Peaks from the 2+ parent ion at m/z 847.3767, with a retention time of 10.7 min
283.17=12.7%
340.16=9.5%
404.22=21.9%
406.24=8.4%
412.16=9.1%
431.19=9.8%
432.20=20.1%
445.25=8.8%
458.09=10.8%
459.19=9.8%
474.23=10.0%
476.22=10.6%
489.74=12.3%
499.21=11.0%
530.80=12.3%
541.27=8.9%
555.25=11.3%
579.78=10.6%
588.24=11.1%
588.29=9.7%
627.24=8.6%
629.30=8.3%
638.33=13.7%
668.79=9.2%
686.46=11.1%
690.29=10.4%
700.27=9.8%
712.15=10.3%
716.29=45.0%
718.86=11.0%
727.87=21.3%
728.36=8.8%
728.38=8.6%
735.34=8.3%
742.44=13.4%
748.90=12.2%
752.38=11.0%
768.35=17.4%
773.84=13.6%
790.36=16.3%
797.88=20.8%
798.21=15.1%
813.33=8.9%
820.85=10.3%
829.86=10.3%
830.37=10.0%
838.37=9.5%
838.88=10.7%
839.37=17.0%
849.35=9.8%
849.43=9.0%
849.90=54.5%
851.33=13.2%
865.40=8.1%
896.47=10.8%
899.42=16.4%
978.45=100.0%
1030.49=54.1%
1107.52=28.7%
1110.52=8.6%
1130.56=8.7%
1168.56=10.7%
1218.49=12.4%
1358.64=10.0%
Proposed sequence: ASGGWQEPENPHTQR
Chance of being right: 0.99
Calculated mass: 1692.7604 Da; Mass error: -12.7 ppm; Share of listed intensity explained: 31%; Bond coverage: 8 of 14; Observed mass: 1692.739 Da; Peptide ends: one end was not made by the enzyme
Marked peaks: 978.45 = y8; 716.29 = b7; 1107.52 = y9; 404.22 = y3; 768.35 = y13(2+); 638.33 = y5; 489.74 = y8(2+); 752.38 = y6; 838.88 = precursor-NH3(2+); 459.19 = b5; 838.37 = precursor-H2O(2+); 813.33 = b8; 735.34 = y6-NH3

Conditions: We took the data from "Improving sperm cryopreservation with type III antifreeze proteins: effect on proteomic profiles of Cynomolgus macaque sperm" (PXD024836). Proteolysis was carried out with trypsin. The mass spectrometer was timsTOF Pro.